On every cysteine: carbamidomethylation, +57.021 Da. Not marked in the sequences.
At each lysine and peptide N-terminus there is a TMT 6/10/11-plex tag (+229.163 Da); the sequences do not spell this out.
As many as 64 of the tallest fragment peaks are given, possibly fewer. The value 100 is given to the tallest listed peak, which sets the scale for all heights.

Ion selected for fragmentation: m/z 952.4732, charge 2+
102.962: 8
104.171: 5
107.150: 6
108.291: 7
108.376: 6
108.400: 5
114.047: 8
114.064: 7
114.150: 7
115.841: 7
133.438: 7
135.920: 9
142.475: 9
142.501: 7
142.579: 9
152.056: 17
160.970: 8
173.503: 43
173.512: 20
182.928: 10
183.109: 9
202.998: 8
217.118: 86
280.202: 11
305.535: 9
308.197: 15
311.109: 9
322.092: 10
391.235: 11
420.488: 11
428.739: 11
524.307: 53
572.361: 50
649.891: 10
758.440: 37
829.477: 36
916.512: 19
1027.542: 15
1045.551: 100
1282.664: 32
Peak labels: y2 +PT = 217.12, y5 +PPL = 524.31, b3 +TQL = 572.36, b4 +W = 758.44, b5 +A = 829.48, b6 +S = 916.51, b7 +E = 1045.55, b7-18 = 1027.54, b10-98 = 1282.66, PPL internal = 308.20
First choice: TQLWASEPGT[Phospho]PPLPT [almost certain]
Modifications: phosphorylation on T10
Mass error: -0.7 ppm
Protein match: Serrate RNA effector molecule homolog (SRRT, Q9BXP5)
Order not shown by the fragments: T1-L3, P8-T10, P11-L13, P14-T15

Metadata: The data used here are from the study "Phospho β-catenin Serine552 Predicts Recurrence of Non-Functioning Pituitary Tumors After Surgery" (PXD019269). Sample origin: Homo sapiens. The sample: material: pituitary tumour tissue; clinical group: non-functioning pituitary tumour; extract: TiO2 phosphopeptide enrichment; tmt channels: non-invasive/non-recurrent (126), invasive (127, 129), recurrent (130); fraction: bRPLC fraction 6. The enzyme used for digestion was trypsin. These are HCD spectra acquired on LTQ Orbitrap.